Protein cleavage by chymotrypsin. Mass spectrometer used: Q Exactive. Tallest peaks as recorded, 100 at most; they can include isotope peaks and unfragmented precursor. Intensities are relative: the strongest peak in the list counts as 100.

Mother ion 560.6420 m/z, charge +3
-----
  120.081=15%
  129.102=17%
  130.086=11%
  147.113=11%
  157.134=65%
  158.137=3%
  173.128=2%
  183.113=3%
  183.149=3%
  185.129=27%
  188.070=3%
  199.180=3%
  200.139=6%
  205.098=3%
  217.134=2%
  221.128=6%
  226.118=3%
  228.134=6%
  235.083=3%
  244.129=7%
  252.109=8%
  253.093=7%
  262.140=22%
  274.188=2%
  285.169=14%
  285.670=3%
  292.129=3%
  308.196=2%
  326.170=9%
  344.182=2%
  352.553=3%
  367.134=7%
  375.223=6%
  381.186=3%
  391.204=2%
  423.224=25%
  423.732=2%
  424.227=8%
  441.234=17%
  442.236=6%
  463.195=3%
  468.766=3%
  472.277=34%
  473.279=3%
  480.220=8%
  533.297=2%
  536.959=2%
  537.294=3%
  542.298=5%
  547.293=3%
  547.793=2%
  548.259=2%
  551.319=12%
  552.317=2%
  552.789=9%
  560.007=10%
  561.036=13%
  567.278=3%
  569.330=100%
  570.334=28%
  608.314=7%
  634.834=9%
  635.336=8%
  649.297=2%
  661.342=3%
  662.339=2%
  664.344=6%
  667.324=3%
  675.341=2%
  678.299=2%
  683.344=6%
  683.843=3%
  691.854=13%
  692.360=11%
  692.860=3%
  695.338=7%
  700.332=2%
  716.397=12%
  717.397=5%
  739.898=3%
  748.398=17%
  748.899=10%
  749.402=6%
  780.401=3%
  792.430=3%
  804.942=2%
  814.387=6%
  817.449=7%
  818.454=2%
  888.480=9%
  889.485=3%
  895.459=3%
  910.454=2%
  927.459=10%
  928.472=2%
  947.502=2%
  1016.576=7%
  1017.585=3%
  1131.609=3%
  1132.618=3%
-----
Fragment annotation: y(1) +K 147.113, y(2) +D 262.140, y(3) +L 375.223, y(4) +P 472.277, y(5) +P 569.330, y(5)++ 285.169, y(6) +F 716.397, y(7) +T 817.449, y(8) +A 888.480, y(9) +K 1016.576, y(10) +D 1131.609, y(11)++ +H 634.834, y(12)++ +N 691.854, y(13)++ +I 748.398, y(14)++ +L 804.942, y(14)+++ 536.959, b(2) +AL 185.129, b(6) 664.344, b(7) +K 792.430, y(1)-H2O 129.102, y(1)-NH3 130.086, y(2)-H2O 244.129, y(5)-H2O 551.319, y(12)-NH3++ 683.344, b(8)-NH3++ 423.732, b(9)-NH3 947.502, b(10)-H2O++ 547.293, a(2) 157.134, internal-KA 200.139, internal-IN 228.134, internal-NH 252.109, internal-HD 253.093, internal-PPL 308.196, internal-PLD 326.170, internal-NHD 367.134, internal-HDK 381.186, internal-PPLD 423.224, internal-INHD 480.220, immonium F 120.081, a(2) isotope 158.137, y(5)++ isotope 285.670, internal-PPLD isotope 424.227, y(4) isotope 473.279, y(14)+++ isotope 537.294, b(10)-H2O++ isotope 547.793, y(5) isotope 570.334, y(11)++ isotope 635.336, y(12)-NH3++ isotope 683.843, y(12)++ isotope 692.360, y(12)++ 2nd isotope 692.860, y(6) isotope 717.397, y(13)++ isotope 748.899, y(13)++ 2nd isotope 749.402, y(7) isotope 818.454, y(8) isotope 889.485, y(9) isotope 1017.585, y(10) isotope 1132.618
Peptide: ALINHDKATFPPLDK
Chance of being right: 0.99
PTMs: none
Chemical formula: C77H122N20O22
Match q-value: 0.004
Cleavage: one end was not made by the enzyme
Residues whose order the peaks leave open: none